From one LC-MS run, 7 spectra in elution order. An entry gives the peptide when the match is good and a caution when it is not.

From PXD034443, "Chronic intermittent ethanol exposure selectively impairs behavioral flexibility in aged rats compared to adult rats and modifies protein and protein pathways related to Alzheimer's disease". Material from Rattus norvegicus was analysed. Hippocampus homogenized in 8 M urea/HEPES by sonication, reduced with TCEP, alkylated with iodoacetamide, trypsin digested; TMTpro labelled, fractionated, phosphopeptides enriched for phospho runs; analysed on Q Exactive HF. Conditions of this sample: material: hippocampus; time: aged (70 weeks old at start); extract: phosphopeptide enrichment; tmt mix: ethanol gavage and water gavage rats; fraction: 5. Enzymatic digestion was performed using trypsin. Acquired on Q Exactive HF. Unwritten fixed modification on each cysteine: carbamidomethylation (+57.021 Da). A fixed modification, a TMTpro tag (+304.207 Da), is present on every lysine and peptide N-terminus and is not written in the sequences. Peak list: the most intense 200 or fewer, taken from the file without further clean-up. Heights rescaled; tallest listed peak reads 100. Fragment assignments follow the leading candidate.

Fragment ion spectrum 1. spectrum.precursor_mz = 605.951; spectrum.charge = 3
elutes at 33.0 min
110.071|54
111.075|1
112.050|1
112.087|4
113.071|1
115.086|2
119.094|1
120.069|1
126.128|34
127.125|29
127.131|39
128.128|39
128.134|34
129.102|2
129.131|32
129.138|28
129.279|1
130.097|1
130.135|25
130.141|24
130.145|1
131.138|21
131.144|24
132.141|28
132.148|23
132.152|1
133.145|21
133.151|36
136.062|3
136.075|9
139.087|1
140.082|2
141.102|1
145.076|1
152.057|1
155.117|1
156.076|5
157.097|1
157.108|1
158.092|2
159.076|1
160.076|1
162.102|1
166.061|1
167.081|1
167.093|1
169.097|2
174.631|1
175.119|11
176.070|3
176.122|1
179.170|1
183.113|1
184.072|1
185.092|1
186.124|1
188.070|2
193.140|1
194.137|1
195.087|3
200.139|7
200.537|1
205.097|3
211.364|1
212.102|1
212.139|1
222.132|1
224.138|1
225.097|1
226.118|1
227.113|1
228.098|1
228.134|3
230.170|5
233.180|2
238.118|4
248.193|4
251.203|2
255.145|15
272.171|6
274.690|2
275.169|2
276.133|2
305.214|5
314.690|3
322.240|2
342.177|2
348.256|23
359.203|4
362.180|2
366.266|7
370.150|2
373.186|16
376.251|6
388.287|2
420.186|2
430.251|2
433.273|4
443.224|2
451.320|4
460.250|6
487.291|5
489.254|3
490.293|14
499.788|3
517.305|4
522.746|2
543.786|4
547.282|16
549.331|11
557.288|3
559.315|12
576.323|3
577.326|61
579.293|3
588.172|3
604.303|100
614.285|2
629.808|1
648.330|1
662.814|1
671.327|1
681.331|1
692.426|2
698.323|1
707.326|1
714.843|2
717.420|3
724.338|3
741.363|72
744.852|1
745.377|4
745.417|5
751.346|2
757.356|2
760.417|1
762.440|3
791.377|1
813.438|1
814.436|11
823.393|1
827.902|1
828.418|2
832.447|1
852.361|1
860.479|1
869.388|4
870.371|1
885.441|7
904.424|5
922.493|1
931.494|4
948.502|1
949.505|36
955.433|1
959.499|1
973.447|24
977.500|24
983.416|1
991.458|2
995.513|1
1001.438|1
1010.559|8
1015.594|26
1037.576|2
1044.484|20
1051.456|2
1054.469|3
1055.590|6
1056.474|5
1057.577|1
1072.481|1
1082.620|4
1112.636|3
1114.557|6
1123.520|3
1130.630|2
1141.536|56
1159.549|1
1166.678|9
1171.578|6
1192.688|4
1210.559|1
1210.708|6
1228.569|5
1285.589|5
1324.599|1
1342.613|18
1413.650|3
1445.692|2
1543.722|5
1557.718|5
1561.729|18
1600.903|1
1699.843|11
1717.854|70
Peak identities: 175.119 y1 +R, 272.171 y2 +P, 359.203 y3 +S, 460.250 y4 +T, 547.282 y5 +S, 604.303 y6 +G, 741.363 y7 +H, 904.424 y8 +Y, 376.251 b1 +A, 433.273 b2 +G, 490.293 b3 +G, 577.326 b4 +S, 745.417 b6 +PA, 157.108 y1-H2O, 158.092 y1-NH3, 255.145 y2-NH3, 342.177 y3-NH3, 443.224 y4-NH3, 724.338 y7-NH3, 362.180 y7-H2O++, 973.447 y9-H3PO4, 1044.484 y10-H3PO4, 522.746 y10-H3PO4++, 1141.536 y11-H3PO4, 1228.569 y12-H3PO4, 1285.589 y13-H3PO4, 1342.613 y14-H3PO4, 559.315 b4-H2O, 814.436 b7-H3PO4, 977.500 b8-H3PO4, 1114.557 b9-H3PO4, 1171.578 b10-H3PO4, 629.808 b11-H3PO4++, 348.256 a1, 549.331 a4, 717.420 a6, 141.102 int PA-CO, 157.097 int SP-CO, 167.081 int SP-H2O, 167.093 int HG-CO, 169.097 int PA, 185.092 int SP, 195.087 int HG, 110.071 imm. H, 112.087 imm. R-NH3, 136.075 imm. Y, 305.214 whole tag, 126.128 reporter ion, 127.125 reporter ion, 127.131 reporter ion, 128.128 reporter ion, 128.134 reporter ion, 129.131 reporter ion, 129.138 reporter ion, 130.135 reporter ion, 130.141 reporter ion, 130.145 reporter ion, 131.138 reporter ion, 131.144 reporter ion, 132.141 reporter ion, 132.148 reporter ion, 132.152 reporter ion, 133.145 reporter ion, 133.151 reporter ion, 111.075 imm. H isotope, 176.122 y1 isotope
Hits:
* AGGSPAS(ph)YHGSTSPR (prob. 0.99)

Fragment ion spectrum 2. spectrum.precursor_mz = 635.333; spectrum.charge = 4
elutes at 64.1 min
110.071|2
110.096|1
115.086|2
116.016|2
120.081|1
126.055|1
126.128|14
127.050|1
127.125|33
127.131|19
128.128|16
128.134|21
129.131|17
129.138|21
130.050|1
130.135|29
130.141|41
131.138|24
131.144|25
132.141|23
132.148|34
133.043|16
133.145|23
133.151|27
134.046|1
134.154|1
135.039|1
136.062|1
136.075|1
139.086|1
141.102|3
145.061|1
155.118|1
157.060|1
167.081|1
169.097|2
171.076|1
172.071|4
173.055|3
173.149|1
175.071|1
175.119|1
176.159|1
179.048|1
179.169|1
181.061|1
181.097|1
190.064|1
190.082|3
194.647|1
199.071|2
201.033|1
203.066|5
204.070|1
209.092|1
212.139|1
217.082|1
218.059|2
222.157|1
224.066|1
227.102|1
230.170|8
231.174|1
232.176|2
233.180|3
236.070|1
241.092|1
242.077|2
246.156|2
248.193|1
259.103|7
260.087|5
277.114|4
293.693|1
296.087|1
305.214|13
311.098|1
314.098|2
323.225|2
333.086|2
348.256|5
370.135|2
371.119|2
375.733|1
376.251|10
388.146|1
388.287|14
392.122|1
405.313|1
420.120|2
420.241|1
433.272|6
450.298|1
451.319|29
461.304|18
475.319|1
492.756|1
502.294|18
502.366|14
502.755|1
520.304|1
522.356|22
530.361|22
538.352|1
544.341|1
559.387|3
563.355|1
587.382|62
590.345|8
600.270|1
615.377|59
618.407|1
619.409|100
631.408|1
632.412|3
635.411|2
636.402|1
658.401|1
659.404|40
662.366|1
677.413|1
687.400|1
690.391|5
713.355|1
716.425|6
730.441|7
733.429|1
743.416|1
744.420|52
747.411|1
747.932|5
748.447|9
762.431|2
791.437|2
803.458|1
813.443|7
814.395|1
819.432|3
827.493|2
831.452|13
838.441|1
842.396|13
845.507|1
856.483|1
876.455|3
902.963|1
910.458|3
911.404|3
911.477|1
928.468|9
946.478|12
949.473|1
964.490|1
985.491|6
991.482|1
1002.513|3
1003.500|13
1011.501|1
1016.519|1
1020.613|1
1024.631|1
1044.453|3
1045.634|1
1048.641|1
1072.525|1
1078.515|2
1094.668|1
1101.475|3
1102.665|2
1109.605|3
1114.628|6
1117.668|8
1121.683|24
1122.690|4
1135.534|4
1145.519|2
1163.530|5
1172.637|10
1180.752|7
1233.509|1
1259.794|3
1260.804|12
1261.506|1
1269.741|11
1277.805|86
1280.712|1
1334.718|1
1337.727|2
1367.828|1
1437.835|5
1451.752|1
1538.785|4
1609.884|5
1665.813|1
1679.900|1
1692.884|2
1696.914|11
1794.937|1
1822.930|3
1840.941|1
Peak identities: 451.319 y1 +K, 522.356 y2 +A, 619.409 y3 +P, 748.447 y4 +E, 1180.752 y5 +K, 1277.805 y6 +P, 1437.835 y7 +C, 747.932 y8++ +G, 1609.884 y9 +D, 1696.914 y10 +S, 376.251 b1 +A, 433.272 b2 +G, 600.270 b3 +S(ph), 713.355 b4 +L, 842.396 b5 +E, 1044.453 b7 +SD, 1101.475 b8 +G, 1261.506 b9 +C, 730.441 y4-H2O, 1259.794 y6-H2O, 1679.900 y10-NH3, 502.294 b3-H3PO4, 615.377 b4-H3PO4, 744.420 b5-H3PO4, 831.452 b6-H3PO4, 946.478 b7-H3PO4, 1003.500 b8-H3PO4, 1163.530 b9-H3PO4, 1692.884 b11-H3PO4, 348.256 a1, 1233.509 a9, 141.102 int PA-CO, 145.061 int DG-CO, 169.097 int PA, 173.055 int DG, 175.071 int SD-CO, 190.064 int GC-CO, 199.071 int ES-H2O, 203.066 int SD, 209.092 int EP-H2O, 217.082 int ES, 218.059 int GC, 227.102 int EP, 242.077 int SDG-H2O, 260.087 int SDG, 333.086 int DGC, 420.120 int SDGC, 502.366 int PK-CO, 530.361 int PK, 659.404 int PKE, 690.391 int CPK, 747.411 int GCPK, 819.432 int CPKE, 827.493 int PKEPA, 133.043 imm. C(cam), 305.214 whole tag, 126.128 reporter ion, 127.125 reporter ion, 127.131 reporter ion, 128.128 reporter ion, 128.134 reporter ion, 129.131 reporter ion, 129.138 reporter ion, 130.135 reporter ion, 130.141 reporter ion, 131.138 reporter ion, 131.144 reporter ion, 132.141 reporter ion, 132.148 reporter ion, 133.145 reporter ion, 133.151 reporter ion, 134.154 reporter ion, 134.046 imm. C(cam) isotope, 204.070 int SD isotope
Hits:
* AGS(ph)LESDGCPKEPAK (prob. 0.99)

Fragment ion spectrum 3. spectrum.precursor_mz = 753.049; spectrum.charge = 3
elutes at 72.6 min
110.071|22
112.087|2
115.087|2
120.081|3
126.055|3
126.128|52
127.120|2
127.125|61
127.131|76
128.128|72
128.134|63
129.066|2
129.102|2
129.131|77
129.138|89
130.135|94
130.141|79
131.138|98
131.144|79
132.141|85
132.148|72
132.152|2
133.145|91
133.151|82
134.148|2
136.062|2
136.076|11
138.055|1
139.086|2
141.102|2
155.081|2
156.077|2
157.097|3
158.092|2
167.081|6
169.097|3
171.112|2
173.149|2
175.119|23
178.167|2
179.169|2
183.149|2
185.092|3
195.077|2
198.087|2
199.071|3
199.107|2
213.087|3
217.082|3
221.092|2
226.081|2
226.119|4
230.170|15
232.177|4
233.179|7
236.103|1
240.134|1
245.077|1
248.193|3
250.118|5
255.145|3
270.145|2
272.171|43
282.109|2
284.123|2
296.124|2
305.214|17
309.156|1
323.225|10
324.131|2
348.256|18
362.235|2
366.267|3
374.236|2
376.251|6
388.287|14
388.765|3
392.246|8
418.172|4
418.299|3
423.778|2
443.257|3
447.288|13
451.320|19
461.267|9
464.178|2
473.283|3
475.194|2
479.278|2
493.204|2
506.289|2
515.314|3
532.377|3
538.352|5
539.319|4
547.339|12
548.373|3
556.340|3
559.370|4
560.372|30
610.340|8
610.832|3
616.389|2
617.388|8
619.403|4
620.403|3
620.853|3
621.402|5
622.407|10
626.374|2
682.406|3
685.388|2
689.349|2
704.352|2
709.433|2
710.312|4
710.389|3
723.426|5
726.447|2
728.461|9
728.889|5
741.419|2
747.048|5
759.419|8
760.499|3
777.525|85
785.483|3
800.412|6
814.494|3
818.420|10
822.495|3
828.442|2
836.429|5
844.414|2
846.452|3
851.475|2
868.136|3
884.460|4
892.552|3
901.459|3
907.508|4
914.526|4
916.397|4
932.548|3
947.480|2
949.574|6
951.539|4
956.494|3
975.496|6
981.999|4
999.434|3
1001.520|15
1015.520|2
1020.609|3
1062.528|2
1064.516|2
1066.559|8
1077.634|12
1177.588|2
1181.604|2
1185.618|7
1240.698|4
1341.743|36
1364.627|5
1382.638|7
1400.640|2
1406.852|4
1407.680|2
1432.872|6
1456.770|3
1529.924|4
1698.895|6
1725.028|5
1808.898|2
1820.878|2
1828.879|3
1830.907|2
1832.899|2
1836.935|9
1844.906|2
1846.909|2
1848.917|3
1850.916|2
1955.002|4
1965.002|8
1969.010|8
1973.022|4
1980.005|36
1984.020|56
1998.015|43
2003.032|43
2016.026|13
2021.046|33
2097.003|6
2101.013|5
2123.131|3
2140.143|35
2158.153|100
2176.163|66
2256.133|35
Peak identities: 175.119 y1 +R, 777.525 y4 +GLK, 892.552 y5 +D, 949.574 y6 +G, 1020.609 y7 +A, 1077.634 y8 +G, 539.319 y8++, 1240.698 y9 +Y, 620.853 y9++, 1341.743 y10 +T, 1456.770 y11 +D, 728.889 y11++, 1698.895 y13 +LE, 392.246 b1 +S, 916.397 b5, 158.092 y1-NH3, 760.499 y4-NH3, 932.548 y6-NH3, 884.460 y14-H3PO4++, 461.267 b2-H3PO4, 818.420 b5-H3PO4, 999.434 b6-H2O, 1382.638 b11-H3PO4, 747.048 prec-H2O+++, 112.087 imm. R-NH3, 136.076 imm. Y, 305.214 whole tag, 126.128 reporter ion, 127.120 reporter ion, 127.125 reporter ion, 127.131 reporter ion, 128.128 reporter ion, 128.134 reporter ion, 129.131 reporter ion, 129.138 reporter ion, 130.135 reporter ion, 130.141 reporter ion, 131.138 reporter ion, 131.144 reporter ion, 132.141 reporter ion, 132.148 reporter ion, 132.152 reporter ion, 133.145 reporter ion, 133.151 reporter ion, 134.148 reporter ion
Hits:
* SS(ph)LEDTYGAGDGLKR (prob. 0.99)

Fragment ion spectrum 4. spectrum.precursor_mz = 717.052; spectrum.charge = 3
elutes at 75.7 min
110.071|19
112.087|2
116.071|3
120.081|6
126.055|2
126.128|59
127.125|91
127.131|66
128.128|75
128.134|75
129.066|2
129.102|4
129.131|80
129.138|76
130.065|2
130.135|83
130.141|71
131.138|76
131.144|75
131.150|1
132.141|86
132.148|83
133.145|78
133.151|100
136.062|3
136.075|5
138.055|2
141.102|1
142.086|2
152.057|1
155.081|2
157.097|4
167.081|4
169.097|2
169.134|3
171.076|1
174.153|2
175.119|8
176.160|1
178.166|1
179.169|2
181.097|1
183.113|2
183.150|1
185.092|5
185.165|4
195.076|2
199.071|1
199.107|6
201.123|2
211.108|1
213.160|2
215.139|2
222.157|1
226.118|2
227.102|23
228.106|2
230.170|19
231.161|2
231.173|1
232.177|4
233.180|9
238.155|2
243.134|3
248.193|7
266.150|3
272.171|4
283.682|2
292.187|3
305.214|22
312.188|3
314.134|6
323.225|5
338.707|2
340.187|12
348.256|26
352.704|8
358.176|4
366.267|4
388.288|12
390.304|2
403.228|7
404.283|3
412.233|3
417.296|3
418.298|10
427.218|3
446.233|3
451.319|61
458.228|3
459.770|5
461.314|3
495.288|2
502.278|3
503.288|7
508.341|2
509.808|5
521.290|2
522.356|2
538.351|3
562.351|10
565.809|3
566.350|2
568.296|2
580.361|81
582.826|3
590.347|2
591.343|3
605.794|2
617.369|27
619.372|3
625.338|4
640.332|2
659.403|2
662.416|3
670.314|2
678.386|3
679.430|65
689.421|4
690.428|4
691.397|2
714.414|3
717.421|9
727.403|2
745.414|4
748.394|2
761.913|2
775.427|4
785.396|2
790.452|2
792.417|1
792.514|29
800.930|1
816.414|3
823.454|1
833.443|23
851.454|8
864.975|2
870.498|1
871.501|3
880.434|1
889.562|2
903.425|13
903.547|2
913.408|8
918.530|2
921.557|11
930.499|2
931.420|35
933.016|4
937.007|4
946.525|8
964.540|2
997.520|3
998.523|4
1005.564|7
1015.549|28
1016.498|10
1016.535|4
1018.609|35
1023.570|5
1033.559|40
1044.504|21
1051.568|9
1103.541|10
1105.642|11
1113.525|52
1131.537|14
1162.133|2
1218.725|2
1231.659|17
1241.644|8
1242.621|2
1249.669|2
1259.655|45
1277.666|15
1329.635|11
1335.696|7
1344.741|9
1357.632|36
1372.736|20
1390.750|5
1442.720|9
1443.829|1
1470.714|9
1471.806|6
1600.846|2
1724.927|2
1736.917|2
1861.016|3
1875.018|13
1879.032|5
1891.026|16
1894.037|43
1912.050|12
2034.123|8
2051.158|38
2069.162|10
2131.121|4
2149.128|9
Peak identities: 451.319 y1 +K, 580.361 y2 +E, 679.430 y3 +V, 792.514 y4 +I, 921.557 y5 +E, 1018.609 y6 +P, 509.808 y6++, 1105.642 y7 +S, 1218.725 y8 +L, 461.314 b1 +R, 231.161 b1++, 358.176 b3++ +SS(ph), 931.420 b5 +SE, 1044.504 b6 +L, 1131.537 b7 +S, 1357.632 b9 +PE, 1470.714 b10 +I, 785.396 b11++ +V, 562.351 y2-H2O, 903.547 y5-H2O, 617.369 b3-H3PO4, 352.704 b4-H3PO4++, 833.443 b5-H3PO4, 913.408 b5-H2O, 946.525 b6-H3PO4, 1033.559 b7-H3PO4, 1113.525 b7-H2O, 565.809 b8-H3PO4++, 605.794 b8-H2O++, 1259.655 b9-H3PO4, 670.314 b9-H2O++, 1372.736 b10-H3PO4, 1471.806 b11-H3PO4, 1600.846 b12-H3PO4, 800.930 b12-H3PO4++, 903.425 a5, 1103.541 a7, 1329.635 a9, 1442.720 a10, 2149.128 prec, 157.097 int SP-CO, 167.081 int SP-H2O, 183.113 int LS-H2O, 185.092 int SP, 185.165 int IV-CO, 199.107 int PE-CO, 201.123 int LS, 213.160 int IV, 215.139 int EL-CO, 227.102 int PE, 243.134 int EL, 314.134 int SPE, 340.187 int PEI, 427.218 int ELSP, 568.296 int PEIVE, 112.087 imm. R-NH3, 305.214 whole tag, 126.128 reporter ion, 127.125 reporter ion, 127.131 reporter ion, 128.128 reporter ion, 128.134 reporter ion, 129.131 reporter ion, 129.138 reporter ion, 130.135 reporter ion, 130.141 reporter ion, 131.138 reporter ion, 131.144 reporter ion, 131.150 reporter ion, 132.141 reporter ion, 132.148 reporter ion, 133.145 reporter ion, 133.151 reporter ion, 228.106 int PE isotope
Hits:
* RSS(ph)SELSPEIVEK (prob. 0.65)
* RS(ph)SSELSPEIVEK (prob. 0.35)
The site of the modification is ambiguous.

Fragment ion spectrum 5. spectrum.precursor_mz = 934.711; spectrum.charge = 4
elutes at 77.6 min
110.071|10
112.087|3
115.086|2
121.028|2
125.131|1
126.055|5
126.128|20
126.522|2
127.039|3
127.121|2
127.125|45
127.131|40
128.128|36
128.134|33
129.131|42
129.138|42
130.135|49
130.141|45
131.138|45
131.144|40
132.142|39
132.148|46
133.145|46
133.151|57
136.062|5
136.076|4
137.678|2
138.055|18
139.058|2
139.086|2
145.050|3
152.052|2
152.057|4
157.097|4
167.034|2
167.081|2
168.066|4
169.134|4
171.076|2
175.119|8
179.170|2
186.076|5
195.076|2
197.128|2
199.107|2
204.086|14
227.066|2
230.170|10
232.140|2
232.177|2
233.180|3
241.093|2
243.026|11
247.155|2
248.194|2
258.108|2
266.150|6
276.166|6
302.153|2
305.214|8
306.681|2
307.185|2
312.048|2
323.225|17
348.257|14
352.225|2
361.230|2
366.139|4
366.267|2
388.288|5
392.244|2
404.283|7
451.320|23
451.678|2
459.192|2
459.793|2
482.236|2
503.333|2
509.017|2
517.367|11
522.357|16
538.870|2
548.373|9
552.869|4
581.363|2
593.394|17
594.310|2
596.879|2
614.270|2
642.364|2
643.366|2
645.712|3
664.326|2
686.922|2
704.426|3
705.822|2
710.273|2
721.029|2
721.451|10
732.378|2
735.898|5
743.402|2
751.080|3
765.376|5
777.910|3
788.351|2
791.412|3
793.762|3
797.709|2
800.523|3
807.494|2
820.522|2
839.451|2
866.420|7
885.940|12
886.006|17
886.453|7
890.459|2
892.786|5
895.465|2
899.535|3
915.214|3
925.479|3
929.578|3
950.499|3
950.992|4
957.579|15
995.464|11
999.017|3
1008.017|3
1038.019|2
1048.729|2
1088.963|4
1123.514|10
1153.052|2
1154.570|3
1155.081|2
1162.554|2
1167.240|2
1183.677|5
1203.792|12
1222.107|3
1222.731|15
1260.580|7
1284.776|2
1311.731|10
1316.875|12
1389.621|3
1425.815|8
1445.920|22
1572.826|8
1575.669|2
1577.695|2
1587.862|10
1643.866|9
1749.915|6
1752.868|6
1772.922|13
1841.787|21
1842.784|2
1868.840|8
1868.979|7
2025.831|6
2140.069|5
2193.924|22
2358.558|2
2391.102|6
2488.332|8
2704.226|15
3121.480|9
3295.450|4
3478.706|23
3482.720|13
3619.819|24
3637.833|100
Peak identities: 451.320 y1 +K, 522.357 y2 +A, 593.394 y3 +A, 721.451 y4 +Q, 361.230 y4++, 820.522 y5 +V, 957.579 b6, 1183.677 b8 +PE, 1311.731 b9 +Q, 743.402 b11++ +SS, 1572.826 b12 +S, 1643.866 b13 +A, 950.499 b15++ +QQ, 704.426 y4-NH3, 777.910 b12-H2O++, 2140.069 b18-H3PO4, 348.257 a1, 929.578 a6, 112.087 imm. R-NH3, 305.214 whole tag, 126.128 reporter ion, 127.121 reporter ion, 127.125 reporter ion, 127.131 reporter ion, 128.128 reporter ion, 128.134 reporter ion, 129.131 reporter ion, 129.138 reporter ion, 130.135 reporter ion, 130.141 reporter ion, 131.138 reporter ion, 131.144 reporter ion, 132.142 reporter ion, 132.148 reporter ion, 133.145 reporter ion, 133.151 reporter ion
Hits:
* ARPSQLPEQSSSAQQNGS(ph)VSDIS(ph)PVQAAK (prob. 0.45)
* ARPSQLPEQSSSAQQNGSVS(ph)DIS(ph)PVQAAK (prob. 0.30)
* ARPSQLPEQSSSAQQNGS(ph)VS(ph)DISPVQAAK (prob. 0.10)
The site of the modification is ambiguous.

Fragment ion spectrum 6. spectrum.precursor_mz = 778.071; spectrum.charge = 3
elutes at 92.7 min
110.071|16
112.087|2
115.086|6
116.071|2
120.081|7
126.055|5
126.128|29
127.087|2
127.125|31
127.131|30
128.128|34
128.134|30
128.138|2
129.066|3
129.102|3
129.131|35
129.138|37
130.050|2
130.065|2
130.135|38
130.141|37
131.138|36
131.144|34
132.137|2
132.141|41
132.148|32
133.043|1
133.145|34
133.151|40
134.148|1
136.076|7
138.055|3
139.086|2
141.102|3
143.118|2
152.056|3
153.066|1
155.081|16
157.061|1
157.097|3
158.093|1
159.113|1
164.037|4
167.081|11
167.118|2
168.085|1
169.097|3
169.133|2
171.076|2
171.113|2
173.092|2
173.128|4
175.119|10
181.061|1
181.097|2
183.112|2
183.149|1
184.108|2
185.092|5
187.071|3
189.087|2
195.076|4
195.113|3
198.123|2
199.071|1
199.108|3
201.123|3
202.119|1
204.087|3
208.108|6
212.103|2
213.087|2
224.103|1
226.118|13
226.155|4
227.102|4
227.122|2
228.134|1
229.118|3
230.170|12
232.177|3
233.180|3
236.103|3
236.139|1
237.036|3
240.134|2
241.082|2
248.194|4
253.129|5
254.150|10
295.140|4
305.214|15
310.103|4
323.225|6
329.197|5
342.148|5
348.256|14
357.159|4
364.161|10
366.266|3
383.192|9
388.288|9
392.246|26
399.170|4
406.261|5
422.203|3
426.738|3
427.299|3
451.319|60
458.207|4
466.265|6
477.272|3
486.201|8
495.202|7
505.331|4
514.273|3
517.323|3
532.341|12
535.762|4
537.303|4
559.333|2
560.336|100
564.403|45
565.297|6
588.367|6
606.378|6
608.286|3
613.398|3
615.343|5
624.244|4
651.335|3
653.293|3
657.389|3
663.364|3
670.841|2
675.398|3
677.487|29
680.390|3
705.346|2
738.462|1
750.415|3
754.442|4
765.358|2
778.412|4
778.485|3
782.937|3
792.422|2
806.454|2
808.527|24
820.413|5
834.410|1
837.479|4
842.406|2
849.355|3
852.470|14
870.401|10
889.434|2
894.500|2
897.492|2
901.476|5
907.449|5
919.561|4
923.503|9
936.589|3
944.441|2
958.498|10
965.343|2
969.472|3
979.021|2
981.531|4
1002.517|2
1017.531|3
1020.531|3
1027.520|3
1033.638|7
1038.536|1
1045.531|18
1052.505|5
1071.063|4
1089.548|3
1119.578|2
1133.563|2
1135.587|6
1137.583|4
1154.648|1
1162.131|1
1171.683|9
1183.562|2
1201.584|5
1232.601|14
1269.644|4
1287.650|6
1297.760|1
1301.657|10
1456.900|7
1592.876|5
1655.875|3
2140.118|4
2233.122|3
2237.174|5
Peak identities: 451.319 y1 +K, 564.403 y2 +I, 677.487 y3 +L, 808.527 y4 +M, 936.589 y5 +Q, 1033.638 y6 +P, 517.323 y6++, 392.246 b1 +S, 560.336 b3 +PA, 657.389 b4 +P, 754.442 b5 +P, 901.476 b6 +M(ox), 958.498 b7 +G, 1045.531 b8 +S, 919.561 y5-NH3, 837.479 b6-CH4SO, 894.500 b7-CH4SO, 981.531 b8-CH4SO, 1027.520 b8-H2O, 1201.584 b10-H3PO4, 532.341 a3, 1017.531 a8, 141.102 int PA-CO, 167.118 int PP-CO, 169.097 int PA, 195.113 int PP, 198.123 int PQ-CO, 226.118 int PQ, 342.148 int PPM(ox), 357.159 int PQM, 399.170 int PPM(ox)G, 486.201 int PPM(ox)GS, 305.214 whole tag, 126.128 reporter ion, 127.125 reporter ion, 127.131 reporter ion, 128.128 reporter ion, 128.134 reporter ion, 128.138 reporter ion, 129.131 reporter ion, 129.138 reporter ion, 130.135 reporter ion, 130.141 reporter ion, 131.138 reporter ion, 131.144 reporter ion, 132.137 reporter ion, 132.141 reporter ion, 132.148 reporter ion, 133.145 reporter ion, 133.151 reporter ion, 134.148 reporter ion, 227.122 int PQ isotope
Hits:
* SPAPPM(ox)GSSS(ph)PQMLIK (prob. 0.75)
* SPAPPM(ox)GSS(ph)SPQMLIK (prob. 0.20)
The site of the modification is ambiguous.

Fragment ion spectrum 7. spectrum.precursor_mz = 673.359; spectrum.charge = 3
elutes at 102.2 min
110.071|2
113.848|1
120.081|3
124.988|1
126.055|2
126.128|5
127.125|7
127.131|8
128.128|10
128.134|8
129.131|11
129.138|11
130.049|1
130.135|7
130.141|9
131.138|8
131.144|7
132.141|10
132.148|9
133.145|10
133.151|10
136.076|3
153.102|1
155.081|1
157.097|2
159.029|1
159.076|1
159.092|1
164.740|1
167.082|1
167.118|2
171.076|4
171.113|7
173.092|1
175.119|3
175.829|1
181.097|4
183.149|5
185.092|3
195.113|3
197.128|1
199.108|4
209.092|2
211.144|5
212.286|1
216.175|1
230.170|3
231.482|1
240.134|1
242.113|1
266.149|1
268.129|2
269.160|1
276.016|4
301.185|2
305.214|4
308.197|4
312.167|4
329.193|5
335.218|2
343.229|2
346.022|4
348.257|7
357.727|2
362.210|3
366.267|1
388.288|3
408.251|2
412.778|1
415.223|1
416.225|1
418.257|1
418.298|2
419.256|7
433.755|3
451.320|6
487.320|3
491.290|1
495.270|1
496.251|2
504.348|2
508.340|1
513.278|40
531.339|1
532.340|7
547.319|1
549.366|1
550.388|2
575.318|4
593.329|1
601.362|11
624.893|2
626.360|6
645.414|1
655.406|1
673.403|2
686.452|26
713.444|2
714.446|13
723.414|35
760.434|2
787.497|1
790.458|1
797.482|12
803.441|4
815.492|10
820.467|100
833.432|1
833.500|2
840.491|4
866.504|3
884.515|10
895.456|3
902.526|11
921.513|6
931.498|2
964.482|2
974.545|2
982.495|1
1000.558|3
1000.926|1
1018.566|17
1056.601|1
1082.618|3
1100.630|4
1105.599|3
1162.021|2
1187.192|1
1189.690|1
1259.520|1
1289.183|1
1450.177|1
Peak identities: 175.119 y1 +R, 329.193 y3 +PG, 416.225 y4 +S, 513.278 y5 +P, 626.360 y6 +L, 723.414 y7 +P, 362.210 y7++, 820.467 y8 +P, 921.513 y9 +T, 1018.566 y10 +P, 1105.599 y11 +S, 419.256 b1 +N, 532.340 b2 +L, 312.167 y3-NH3, 495.270 y5-H2O, 496.251 y5-NH3, 803.441 y8-NH3, 1000.558 y10-H2O, 601.362 b3-H3PO4, 714.446 b4-H3PO4, 815.492 b5-H3PO4, 895.456 b5-H2O, 902.526 b6-H3PO4, 982.495 b6-H2O, 1100.630 b8-H3PO4, 504.348 a2, 155.081 int PG, 157.097 int SP-CO, 167.082 int SP-H2O, 167.118 int PP-CO, 171.113 int PT-CO, 181.097 int PT-H2O, 183.149 int PL-CO, 185.092 int SP, 195.113 int PP, 199.108 int PT, 211.144 int PL, 242.113 int SPG, 308.197 int PPL, 305.214 whole tag, 126.128 reporter ion, 127.125 reporter ion, 127.131 reporter ion, 128.128 reporter ion, 128.134 reporter ion, 129.131 reporter ion, 129.138 reporter ion, 130.135 reporter ion, 130.141 reporter ion, 131.138 reporter ion, 131.144 reporter ion, 132.141 reporter ion, 132.148 reporter ion, 133.145 reporter ion, 133.151 reporter ion
Hits:
* NLS(ph)LTSPTPPLPSPGR (prob. 0.99)